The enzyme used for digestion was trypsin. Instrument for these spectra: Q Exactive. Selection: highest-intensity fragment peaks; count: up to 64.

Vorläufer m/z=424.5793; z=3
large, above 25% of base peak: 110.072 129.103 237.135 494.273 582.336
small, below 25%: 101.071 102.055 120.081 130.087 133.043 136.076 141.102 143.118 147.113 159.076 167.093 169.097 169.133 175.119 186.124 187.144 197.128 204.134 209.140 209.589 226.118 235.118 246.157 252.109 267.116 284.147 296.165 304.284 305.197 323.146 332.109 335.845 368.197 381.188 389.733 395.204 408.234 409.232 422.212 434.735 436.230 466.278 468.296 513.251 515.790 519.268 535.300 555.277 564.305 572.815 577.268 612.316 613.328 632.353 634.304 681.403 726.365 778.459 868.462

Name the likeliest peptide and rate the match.
  HVSGLPVGGHAIK (99%)

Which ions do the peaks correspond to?
494.273 b5, 582.336 y6, 110.072 immonium H, 129.103 y1-H2O, 237.135 b2, 323.146 internal GGHA, 466.278 y10-NH3^2, 681.403 y7, 381.188 b4, 169.133 internal PV-CO, 209.140 a2, 778.459 y8, 389.733 y8^2, 147.113 y1, 252.109 internal GGH, 130.087 y1-NH3, 519.268 internal PVGGHA, 197.128 internal PV, 296.165 b6^2, 468.296 y4

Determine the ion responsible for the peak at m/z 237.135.
At m/z 237.135 the ion is b2, which denotes the first 2 residues (HV), charge 1+.

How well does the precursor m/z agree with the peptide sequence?
The theoretical m/z is 424.5788, which gives an error of +1.2 ppm.

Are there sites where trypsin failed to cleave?
None.

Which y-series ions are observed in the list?
y1, y4, y6, y7 and y8.